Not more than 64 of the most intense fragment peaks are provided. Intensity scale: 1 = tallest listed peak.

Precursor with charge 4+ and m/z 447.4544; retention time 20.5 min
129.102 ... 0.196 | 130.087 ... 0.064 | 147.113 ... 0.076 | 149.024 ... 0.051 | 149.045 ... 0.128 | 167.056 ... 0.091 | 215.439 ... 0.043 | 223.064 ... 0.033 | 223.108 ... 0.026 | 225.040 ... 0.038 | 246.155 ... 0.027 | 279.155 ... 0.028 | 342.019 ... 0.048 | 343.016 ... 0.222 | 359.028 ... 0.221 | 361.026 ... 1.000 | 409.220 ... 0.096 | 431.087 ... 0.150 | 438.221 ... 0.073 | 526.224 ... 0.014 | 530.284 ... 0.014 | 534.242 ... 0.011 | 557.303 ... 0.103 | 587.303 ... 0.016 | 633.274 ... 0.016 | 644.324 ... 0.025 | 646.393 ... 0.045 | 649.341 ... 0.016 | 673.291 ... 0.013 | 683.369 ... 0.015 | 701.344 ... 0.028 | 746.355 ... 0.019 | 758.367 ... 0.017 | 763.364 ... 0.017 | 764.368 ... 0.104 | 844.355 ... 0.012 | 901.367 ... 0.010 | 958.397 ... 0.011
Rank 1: AGGGGTGRADDGGGGGGFHAR - fairly confident
Calculated monoisotopic mass: 1785.7891 Da | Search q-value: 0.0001 | Measured neutral mass: 1785.788 Da | Order not fixed by the main ion series: A1-G13, F18-H19, A20-R21
Matched peaks:
- y(7), 701.34
- y(2), 246.16
- y(6), 644.32
- y(8), 758.37
- y(5), 587.30
- y(4), 530.28

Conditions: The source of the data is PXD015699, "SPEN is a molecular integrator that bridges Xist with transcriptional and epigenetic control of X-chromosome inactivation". The material is from Mus musculus. Sample details: material: nuclear extract; extract: GFP-trap immunoprecipitate. The digesting enzyme was trypsin. Spectra were acquired by HCD fragmentation; the instrument was Q Exactive HF-X.